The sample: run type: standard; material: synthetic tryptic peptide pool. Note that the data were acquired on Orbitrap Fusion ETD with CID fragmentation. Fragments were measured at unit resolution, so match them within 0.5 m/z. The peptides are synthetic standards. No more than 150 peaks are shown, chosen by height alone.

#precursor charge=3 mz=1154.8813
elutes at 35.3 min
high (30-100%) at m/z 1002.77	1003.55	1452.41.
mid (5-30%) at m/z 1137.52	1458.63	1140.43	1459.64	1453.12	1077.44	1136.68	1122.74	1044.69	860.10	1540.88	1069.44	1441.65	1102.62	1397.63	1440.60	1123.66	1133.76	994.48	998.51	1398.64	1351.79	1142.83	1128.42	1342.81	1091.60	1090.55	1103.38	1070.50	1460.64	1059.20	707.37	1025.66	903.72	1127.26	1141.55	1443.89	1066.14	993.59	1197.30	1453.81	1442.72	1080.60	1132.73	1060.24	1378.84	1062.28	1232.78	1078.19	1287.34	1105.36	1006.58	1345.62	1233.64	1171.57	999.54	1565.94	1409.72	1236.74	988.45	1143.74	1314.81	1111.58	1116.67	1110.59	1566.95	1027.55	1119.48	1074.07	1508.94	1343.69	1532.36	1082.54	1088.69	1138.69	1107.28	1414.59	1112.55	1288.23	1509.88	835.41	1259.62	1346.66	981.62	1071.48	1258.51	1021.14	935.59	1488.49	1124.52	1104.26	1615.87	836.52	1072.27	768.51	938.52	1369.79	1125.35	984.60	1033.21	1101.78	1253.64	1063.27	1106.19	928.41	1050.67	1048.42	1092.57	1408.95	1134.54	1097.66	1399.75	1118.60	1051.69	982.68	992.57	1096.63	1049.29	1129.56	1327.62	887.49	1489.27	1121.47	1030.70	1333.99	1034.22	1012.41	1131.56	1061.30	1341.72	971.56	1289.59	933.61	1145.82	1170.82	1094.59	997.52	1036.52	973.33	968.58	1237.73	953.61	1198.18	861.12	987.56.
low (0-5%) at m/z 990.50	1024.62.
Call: TMVNISDQTMHSIPTSPSHGSIAAYQGYSPQR selected as M+1
Est. probability: 30%
Not ruled out: TMVNISDQ[Deamidated]TMHSIPTSPSHGSIAAYQGYSPQR (prob. 20%); TMVN[Deamidated]ISDQTMHSIPTSPSHGSIAAYQGYSPQR (prob. 15%); TMVNISDQTMHSIPTSPSHGSIAAYQ[Deamidated]GYSPQR (prob. 10%)
Marked peaks for the leading candidate: 707.37 -> y6, 835.41 -> y7, 860.10 -> y16^2, 990.50 -> b9, 998.51 -> y8, 999.54 -> y8 isotope, 1002.77 -> y19^2, 1059.20 -> y20^2, 1069.44 -> y9, 1070.50 -> y9 isotope, 1102.62 -> y21^2, 1121.47 -> b10, 1140.43 -> y10, 1141.55 -> y10 isotope, 1197.30 -> b23^2, 1232.78 -> b24^2, 1236.74 -> y23^2, 1253.64 -> y11, 1258.51 -> b11, 1287.34 -> y24^2, 1345.62 -> b12, 1346.66 -> b12 isotope, 1397.63 -> y13, 1398.64 -> y13 isotope, 1440.60 -> b13-H2O, 1441.65 -> b13-NH3, 1442.72 -> b13-NH3 isotope, 1452.41 -> y27^2, 1458.63 -> b13, 1459.64 -> b13 isotope, 1565.94 -> y29^2